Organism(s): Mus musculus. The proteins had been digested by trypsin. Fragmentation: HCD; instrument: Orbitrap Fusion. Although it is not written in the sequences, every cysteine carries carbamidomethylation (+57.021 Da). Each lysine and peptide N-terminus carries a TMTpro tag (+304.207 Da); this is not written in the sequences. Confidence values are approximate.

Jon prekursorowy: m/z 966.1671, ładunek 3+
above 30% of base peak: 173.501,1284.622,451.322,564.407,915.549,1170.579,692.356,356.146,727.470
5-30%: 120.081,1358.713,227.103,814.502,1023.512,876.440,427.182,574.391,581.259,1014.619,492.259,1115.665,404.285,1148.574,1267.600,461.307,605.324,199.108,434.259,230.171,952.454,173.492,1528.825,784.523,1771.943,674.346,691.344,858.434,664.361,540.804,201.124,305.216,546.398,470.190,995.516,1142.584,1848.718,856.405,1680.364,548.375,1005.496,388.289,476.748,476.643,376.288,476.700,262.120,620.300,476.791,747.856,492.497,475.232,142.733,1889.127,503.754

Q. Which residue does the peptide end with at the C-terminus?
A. Lysine, K.

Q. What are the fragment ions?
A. immonium F 120.081, internal PE-28 199.108, internal TV 201.124, internal PE 227.103, internal FN 262.120, intact tag 305.216, internal PEE 356.146, internal PEEA 427.182, b1 434.259, y1 451.322, internal NPEE 470.190, y2-18 546.398, y2 564.407, b3 605.324, a4 664.361, b4-18 674.346, b4 692.356, y3 727.470, y4 814.502, b6-18 858.434, b6 876.440, y5 915.549, a7 995.516, b7-18 1005.496, y6 1014.619, b7 1023.512, y7 1115.665, a8 1142.584, b8 1170.579, b9-17 1267.600, b9 1284.622

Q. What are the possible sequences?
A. EGNSPSFFNPEEAATVTSYLK
Match confidence: very high, 99%
Next best: none
Likely also present: VGLPLPVPFSEPGYR [z=2] - b2 461.307, y4 492.259, b3 574.391, b5 784.523, y8 952.454, y10 1148.574, y12 1358.713, y14 1528.825